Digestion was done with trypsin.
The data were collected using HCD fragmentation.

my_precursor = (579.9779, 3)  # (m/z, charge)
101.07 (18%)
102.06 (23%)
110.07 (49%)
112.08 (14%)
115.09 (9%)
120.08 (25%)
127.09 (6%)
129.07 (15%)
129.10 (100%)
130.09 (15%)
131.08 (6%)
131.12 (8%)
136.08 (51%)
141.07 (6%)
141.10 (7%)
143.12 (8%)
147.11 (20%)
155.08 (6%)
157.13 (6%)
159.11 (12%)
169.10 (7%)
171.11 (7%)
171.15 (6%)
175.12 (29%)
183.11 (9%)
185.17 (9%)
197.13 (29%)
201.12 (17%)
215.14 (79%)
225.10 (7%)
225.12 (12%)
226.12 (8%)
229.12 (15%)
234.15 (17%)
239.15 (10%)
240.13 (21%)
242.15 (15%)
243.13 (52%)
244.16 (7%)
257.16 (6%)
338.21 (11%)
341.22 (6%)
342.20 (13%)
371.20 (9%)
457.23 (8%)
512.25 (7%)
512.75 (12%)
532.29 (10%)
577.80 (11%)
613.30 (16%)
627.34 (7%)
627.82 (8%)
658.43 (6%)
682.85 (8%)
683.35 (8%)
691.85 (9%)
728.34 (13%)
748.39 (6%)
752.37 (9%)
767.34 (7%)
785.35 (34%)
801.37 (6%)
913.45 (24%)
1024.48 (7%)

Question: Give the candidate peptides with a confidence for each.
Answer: EIIEVLQKGDGNAHSK [99%]

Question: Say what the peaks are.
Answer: 147.11: y1; 234.15: y2; 371.20: y3; 613.30: y6; 728.34: y7; 785.35: y8; 913.45: y9; 457.23: y9^2; 577.80: y11^2; 627.34: y12^2; 691.85: y13^2; 748.39: y14^2; 243.13: b2; 129.10: y1-H2O; 130.09: y1-NH3; 767.34: y8-H2O; 1024.48: y10-NH3; 512.25: y10-H2O^2; 512.75: y10-NH3^2; 682.85: y13-H2O^2; 683.35: y13-NH3^2; 225.12: b2-H2O; 338.21: b3-H2O; 102.06: a1; 215.14: a2; 201.12: internal EV-CO; 225.10: internal HS; 229.12: internal EV; 242.15: internal LQ; 257.16: internal QK; 341.22: internal VLQ; 342.20: internal IEV; 101.07: imm(Q); 110.07: imm(H)

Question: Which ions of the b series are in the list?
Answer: b2.